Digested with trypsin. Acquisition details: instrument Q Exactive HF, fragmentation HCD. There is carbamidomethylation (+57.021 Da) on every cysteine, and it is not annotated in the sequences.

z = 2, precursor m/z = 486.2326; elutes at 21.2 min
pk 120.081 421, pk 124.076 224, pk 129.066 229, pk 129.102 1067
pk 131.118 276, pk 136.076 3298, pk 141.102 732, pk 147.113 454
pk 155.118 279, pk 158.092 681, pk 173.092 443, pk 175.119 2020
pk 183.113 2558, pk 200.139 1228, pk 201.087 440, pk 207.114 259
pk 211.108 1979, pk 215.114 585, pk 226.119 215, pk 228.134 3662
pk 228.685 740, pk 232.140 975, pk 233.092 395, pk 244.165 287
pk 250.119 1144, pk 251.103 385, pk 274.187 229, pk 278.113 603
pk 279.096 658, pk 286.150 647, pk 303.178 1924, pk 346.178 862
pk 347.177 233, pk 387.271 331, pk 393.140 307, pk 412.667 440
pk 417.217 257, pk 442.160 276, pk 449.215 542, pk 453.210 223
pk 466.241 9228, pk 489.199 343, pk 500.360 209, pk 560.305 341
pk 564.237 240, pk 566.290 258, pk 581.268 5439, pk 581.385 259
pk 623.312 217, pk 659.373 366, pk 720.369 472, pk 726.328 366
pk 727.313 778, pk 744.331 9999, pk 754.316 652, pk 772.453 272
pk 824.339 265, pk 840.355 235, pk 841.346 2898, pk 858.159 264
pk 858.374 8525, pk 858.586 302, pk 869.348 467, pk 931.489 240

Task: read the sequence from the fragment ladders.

A precursor at m/z 486.2326 with charge 2+ means a neutral mass of 970.451 Da.

Stepping through the y ions from the C-terminus, beginning from water plus a proton (19.018):
y1 175.119: +156.101 = R
y2 232.140: +57.021 = G
y3 303.178: +71.038 = A
y4 466.241: +163.063 = Y
y5 581.268: +115.027 = D
y6 744.331: +163.063 = Y
y7 858.374: +114.043 = N
Gap between the last y ion and the whole peptide (MH+): 113.08 = L/I

The match is INYDYAGR (calculated mass 970.451 Da). The mass differences alone cannot distinguish L from I.

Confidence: 99%
Peaks accounted for: 175.119 (y1) | 232.140 (y2) | 303.178 (y3) | 466.241 (y4) | 581.268 (y5) | 744.331 (y6) | 858.374 (y7) | 228.134 (b2) | 158.092 (y1-NH3) | 215.114 (y2-NH3) | 286.150 (y3-NH3) | 449.215 (y4-NH3) | 564.237 (y5-NH3) | 726.328 (y6-H2O) | 841.346 (y7-NH3) | 211.108 (b2-NH3) | 489.199 (b4-NH3) | 200.139 (a2) | 129.066 (internal AG) | 250.119 (internal NY-CO) | 251.103 (internal YD-CO) | 278.113 (internal NY) | 279.096 (internal YD) | 393.140 (internal NYD) | 442.160 (internal YDY) | 136.076 (Y immonium)